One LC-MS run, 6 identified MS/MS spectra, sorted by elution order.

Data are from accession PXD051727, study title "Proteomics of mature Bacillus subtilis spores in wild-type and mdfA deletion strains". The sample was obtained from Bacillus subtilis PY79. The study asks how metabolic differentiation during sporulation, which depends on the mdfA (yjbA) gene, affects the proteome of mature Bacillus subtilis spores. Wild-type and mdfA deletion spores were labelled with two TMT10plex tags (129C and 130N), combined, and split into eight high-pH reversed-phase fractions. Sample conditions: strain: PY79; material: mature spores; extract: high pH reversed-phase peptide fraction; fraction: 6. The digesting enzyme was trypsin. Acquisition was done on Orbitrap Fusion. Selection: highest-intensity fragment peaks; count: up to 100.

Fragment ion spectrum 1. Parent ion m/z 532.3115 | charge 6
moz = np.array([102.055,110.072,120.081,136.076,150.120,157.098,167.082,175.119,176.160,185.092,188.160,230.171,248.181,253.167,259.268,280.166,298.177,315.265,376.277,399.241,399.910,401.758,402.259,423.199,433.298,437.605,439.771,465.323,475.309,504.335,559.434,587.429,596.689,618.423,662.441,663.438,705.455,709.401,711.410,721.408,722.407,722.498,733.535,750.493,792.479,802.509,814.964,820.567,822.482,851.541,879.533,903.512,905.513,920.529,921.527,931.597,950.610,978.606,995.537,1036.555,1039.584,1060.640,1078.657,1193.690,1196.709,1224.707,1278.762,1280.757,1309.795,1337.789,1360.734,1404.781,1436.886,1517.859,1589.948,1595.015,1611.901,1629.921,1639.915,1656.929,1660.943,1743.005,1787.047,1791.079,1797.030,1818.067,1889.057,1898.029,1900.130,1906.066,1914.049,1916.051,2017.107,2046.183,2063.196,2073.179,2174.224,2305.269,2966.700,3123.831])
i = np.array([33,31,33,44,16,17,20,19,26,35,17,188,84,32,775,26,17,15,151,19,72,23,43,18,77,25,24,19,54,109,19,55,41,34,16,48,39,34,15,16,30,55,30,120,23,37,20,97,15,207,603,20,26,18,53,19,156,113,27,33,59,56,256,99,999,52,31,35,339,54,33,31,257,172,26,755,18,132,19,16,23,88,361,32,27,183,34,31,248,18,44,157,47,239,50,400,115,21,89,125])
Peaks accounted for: b3 = 879.533; y11 = 1787.047; y5 = 1078.657; y12 = 1900.130; y13-NH3 = 2046.183; a3 = 851.541; tag ion = 230.171; b11-CH4SO = 1818.067; y9 = 1517.859; a4 = 950.610; y1 = 376.277; b2 = 750.493; b4 = 978.606; y6 = 1193.690; y3 = 820.567; y5-H2O = 1060.640; b1 = 587.429; a2 = 722.498; b7-CH4SO = 1337.789; y4^2 = 475.309; b6-CH4SO = 1224.707; y13 = 2063.196; immonium Y = 136.076; immonium E = 102.055; y2 = 733.535; a1 = 559.434; y4-H2O = 931.597; y10-NH3 = 1656.929
Assignment: (+229.16)-K(+229.16)YEVM(+15.99)YIIRPNIDEESK(+229.16)K(+229.16) via the M+1 peak, probability 99%
Elemental formula: C133[13C]16H243N29[15N]4O40S

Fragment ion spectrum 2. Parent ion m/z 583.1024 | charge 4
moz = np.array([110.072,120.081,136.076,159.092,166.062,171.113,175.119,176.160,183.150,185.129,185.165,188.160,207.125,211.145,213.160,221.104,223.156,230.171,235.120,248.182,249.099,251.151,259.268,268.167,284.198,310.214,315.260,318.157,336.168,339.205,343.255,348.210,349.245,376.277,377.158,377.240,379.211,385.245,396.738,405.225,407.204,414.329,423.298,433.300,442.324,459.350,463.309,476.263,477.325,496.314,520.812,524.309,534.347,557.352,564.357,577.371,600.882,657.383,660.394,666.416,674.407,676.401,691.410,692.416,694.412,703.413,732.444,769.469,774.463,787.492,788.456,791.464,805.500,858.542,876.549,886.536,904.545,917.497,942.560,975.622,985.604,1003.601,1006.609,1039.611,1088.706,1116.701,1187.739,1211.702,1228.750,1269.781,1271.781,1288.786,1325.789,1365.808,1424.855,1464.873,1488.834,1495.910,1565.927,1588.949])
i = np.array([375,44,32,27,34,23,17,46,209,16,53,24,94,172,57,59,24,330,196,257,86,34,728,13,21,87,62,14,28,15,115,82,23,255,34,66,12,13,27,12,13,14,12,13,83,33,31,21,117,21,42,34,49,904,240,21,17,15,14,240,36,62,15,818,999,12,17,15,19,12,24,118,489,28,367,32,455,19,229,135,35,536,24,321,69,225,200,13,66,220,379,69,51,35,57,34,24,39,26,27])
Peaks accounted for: b4 = 694.412; b3 = 557.352; y5 = 692.416; y6 = 805.500; b6 = 904.545; immonium H = 110.072; a6 = 876.549; tag ion = 230.171; y8 = 1039.611; y1 = 376.277; y3 = 564.357; a4 = 666.416; y7 = 942.560; b8 = 1116.701; int. PL-CO = 183.150; b9 = 1187.739; int. HP = 235.120; int. PL = 211.145; b5 = 791.464; y2 = 477.325; b1 = 343.255; int. HP-CO = 207.125; int. PLV = 310.214; b2 = 442.324; b10 = 1288.786; a8 = 1088.706; b4-H2O = 676.401; a1 = 315.260; int. LV = 213.160; int. LV-CO = 185.165; y5-H2O = 674.407; b7-H2O = 985.604; int. HL = 251.151; b6-H2O = 886.536; int. TPH = 336.168; int. HL-CO = 223.156; int. LG = 171.113; int. PHLGA = 476.263; int. VIA = 284.198; int. IA = 185.129; int. TPH-H2O = 318.157; a2 = 414.329; int. ATPH = 407.204; int. VIAT = 385.245; y10 = 1211.702; int. PHLG = 405.225; int. HLGA = 379.211; int. PLVI = 423.298; y6-H2O = 787.492
Assignment: (+229.16)-LVDHPLVIATPHLGASTK(+229.16) via the M+2 peak, probability 99%
Elemental formula: C101[13C]8H181N25[15N]2O28

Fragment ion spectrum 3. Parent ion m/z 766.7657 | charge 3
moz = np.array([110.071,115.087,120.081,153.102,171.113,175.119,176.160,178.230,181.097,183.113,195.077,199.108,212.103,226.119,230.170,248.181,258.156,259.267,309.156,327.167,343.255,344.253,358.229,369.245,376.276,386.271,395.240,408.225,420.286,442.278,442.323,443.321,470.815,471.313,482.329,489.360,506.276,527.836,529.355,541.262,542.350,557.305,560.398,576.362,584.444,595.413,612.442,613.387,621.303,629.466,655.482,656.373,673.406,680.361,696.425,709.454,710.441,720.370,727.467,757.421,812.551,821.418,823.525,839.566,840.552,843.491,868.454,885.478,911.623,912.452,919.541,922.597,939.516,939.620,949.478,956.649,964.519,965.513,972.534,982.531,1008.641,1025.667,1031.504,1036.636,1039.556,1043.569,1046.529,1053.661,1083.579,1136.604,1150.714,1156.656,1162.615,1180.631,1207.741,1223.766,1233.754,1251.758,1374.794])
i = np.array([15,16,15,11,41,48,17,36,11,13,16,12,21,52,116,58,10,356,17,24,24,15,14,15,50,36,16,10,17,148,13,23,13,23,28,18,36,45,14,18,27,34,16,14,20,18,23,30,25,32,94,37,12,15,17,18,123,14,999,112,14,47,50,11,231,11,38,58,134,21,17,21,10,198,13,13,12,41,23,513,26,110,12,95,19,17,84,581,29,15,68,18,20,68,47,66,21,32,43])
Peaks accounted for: b4 = 727.467; b7 = 1053.661; y9-CH4SO = 982.531; b5 = 840.552; b6 = 939.620; y4-CH4SO = 442.278; a6 = 911.623; b4-NH3 = 710.441; tag ion = 230.170; y7-CH4SO = 757.421; a7 = 1025.667; b7-NH3 = 1036.636; y9 = 1046.529; y11-CH4SO = 1180.631; b8 = 1150.714; a9 = 1223.766; y8-CH4SO = 885.478; int. PQ = 226.119; b5-NH3 = 823.525; y1 = 175.119; y7 = 821.418; int. PT-CO = 171.113; y6-CH4SO = 656.373; y4 = 506.276; b1 = 386.271; y5-CH4SO = 557.305; b9 = 1251.758; y10-CH4SO = 1083.579; b2-NH3 = 482.329; y5 = 621.303; int. TPQ = 327.167; b3 = 612.442; int. NP = 212.103; b9-H2O = 1233.754; b6-NH3 = 922.597; a3 = 584.444; int. PQTVD = 541.262; b3-NH3 = 595.413; b4-H2O = 709.454; int. TPQ-H2O = 309.156; y6 = 720.370; a5 = 812.551; y8 = 949.478; int. PT = 199.108; int. PT-H2O = 181.097; y2-CH4SO = 258.156
Assignment: (+229.16)-RLIDIVNPTPQTVDALM(+15.99)R via the M+1 peak, probability 99%
Elemental formula: C97[13C]4H174N27[15N]O30S

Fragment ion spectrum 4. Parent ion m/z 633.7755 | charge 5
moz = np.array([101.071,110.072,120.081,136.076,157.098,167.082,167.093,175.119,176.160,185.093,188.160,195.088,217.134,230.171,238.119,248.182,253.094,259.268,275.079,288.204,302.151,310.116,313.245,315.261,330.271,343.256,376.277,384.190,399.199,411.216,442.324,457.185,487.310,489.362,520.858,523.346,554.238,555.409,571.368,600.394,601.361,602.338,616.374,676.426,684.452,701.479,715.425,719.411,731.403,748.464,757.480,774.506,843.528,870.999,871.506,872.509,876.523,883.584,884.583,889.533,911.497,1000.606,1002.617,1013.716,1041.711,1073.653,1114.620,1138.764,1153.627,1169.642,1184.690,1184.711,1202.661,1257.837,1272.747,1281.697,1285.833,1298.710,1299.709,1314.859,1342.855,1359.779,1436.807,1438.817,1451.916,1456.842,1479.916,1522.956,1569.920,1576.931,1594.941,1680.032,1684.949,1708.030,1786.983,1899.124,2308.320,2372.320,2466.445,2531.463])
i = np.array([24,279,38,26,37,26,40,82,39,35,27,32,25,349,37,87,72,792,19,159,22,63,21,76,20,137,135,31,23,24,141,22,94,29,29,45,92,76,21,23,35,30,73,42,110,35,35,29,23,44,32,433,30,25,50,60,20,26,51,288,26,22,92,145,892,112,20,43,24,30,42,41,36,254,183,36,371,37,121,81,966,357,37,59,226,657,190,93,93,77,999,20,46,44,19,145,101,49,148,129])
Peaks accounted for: b10 = 1594.941; b8 = 1342.855; b5 = 1041.711; y11 = 1456.842; y4 = 774.506; b7 = 1285.833; y10 = 1359.779; tag ion = 230.171; y5 = 889.533; immonium H = 110.072; a7 = 1257.837; a9 = 1451.916; b9 = 1479.916; y9 = 1272.747; y2 = 288.204; a5 = 1013.716; b2 = 442.324; b1 = 343.256; y7 = 1073.653; b4 = 684.452; int. EK(+229.16) = 487.310; y12 = 1569.920; y6 = 1002.617; int. PFGHD = 554.238; y1 = 175.119; a8 = 1314.859; b10-H2O = 1576.931; b3 = 555.409; a1 = 315.261; int. HD = 253.094; int. GHD = 310.116; y5-NH3 = 872.509; y13 = 1684.949; b11 = 1708.030; b6 = 1138.764; y8-NH3 = 1184.690; int. GH-CO = 167.093; immonium F = 120.081; int. PS-CO = 157.098; y8^2 = 601.361; int. PS = 185.093; int. LN(+0.98)K(+229.16)E = 715.425; int. GH = 195.088; y4-NH3 = 757.480; int. PSAQ = 384.190; int. N(+0.98)K(+229.16)E = 602.338; int. PS-H2O = 167.082; immonium Q = 101.071; int. IEK(+229.16) = 600.394; int. PFG = 302.151; int. FGHD = 457.185; a11 = 1680.032
Assignment: (+229.16)-LVIEK(+229.16)PFGHDLPSAQALN(+0.98)K(+229.16)EIR via the M+1 peak, probability 90%
Elemental formula: C136[13C]12H242N33[15N]3O39

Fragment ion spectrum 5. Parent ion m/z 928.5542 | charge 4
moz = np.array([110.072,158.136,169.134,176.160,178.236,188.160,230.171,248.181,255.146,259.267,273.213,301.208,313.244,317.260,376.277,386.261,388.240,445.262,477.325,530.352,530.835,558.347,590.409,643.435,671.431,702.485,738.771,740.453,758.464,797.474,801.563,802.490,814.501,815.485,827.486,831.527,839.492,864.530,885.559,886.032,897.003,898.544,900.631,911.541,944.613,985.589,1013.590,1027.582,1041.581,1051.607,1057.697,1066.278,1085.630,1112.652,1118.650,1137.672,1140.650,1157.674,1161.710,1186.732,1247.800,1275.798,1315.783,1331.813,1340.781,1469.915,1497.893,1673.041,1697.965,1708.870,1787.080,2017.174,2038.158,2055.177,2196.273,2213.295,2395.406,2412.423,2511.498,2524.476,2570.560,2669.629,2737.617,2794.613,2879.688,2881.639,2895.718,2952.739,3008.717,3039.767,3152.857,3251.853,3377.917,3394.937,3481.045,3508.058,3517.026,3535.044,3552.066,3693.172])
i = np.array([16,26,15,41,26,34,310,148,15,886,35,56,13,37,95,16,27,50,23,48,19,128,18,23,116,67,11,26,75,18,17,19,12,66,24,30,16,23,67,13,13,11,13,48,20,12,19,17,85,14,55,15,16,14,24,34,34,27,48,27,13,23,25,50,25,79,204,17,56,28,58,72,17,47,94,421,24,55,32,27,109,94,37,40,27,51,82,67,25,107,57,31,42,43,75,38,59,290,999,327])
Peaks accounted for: y15 = 2213.295; tag ion = 230.171; b4 = 558.347; b5 = 671.431; y16 = 2570.560; y21 = 3039.767; y1 = 376.277; y17 = 2669.629; y15-NH3 = 2196.273; b9 = 1041.581; y19 = 2895.718; b6 = 758.464; y13 = 2017.174; y20 = 2952.739; y4 = 702.485; b7 = 815.485; y11 = 1787.080; y22 = 3152.857; b1 = 301.208; y7 = 1057.697; b3 = 445.262; a4 = 530.352; a1 = 273.213; b10 = 1140.650; y5 = 831.527; b2 = 388.240; y8 = 1186.732; b21 = 2879.688; b18 = 2524.476; b6-H2O = 740.453; y9 = 1315.783; b22 = 3008.717; b17 = 2395.406; a5 = 643.435; y6 = 944.613; a9 = 1013.590; b7-H2O = 797.474; y10 = 1673.041; b16 = 2038.158; a10 = 1112.652; y5-NH3 = 814.501
Assignment: (+229.16)-ASGLLSGPEVK(+229.16)PVTENK(+229.16)EELIEAVRK(+229.16) via the M+1 peak, probability 99%
Elemental formula: C154[13C]16H289N37[15N]4O49

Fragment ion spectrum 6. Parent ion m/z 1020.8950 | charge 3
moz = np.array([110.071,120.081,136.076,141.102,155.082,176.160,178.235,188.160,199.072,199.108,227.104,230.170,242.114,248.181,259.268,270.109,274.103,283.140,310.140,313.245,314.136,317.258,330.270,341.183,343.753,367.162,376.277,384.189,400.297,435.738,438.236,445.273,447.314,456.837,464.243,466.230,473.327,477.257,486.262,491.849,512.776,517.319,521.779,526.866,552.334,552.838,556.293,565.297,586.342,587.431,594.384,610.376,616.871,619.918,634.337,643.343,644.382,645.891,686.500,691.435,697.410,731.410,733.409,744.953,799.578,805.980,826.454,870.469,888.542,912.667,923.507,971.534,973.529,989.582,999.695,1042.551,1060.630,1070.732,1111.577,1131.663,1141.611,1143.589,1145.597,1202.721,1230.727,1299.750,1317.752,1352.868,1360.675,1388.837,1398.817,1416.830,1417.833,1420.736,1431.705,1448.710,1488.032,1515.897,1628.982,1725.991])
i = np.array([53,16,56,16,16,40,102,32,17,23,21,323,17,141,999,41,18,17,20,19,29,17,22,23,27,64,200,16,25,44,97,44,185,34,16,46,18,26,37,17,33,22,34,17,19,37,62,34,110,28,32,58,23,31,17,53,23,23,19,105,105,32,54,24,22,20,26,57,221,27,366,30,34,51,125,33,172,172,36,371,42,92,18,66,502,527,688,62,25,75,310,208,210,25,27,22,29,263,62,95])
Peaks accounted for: b8 = 1317.752; b8-H2O = 1299.750; b7 = 1230.727; b6 = 1131.663; y6 = 923.507; tag ion = 230.170; b9-H2O = 1398.817; b10 = 1515.897; b3 = 888.542; b9+i = 1417.833; b9 = 1416.830; y1 = 376.277; y2 = 447.314; b5 = 1060.630; y4 = 697.410; y8 = 1143.589; a9 = 1388.837; b11 = 1628.982; y3 = 610.376; immonium Y = 136.076; b4 = 989.582; int. PES = 314.136; y5 = 826.454; int. PE-CO = 199.108; int. PE = 227.104; b11-H2O^2 = 805.980; int. SEG = 274.103
Assignment: (+229.16)-WK(+229.16)DTAAVSVVLASEGYPESYAK(+229.16) via the M+2 peak, probability 99%
Elemental formula: C132[13C]12H223N28[15N]3O41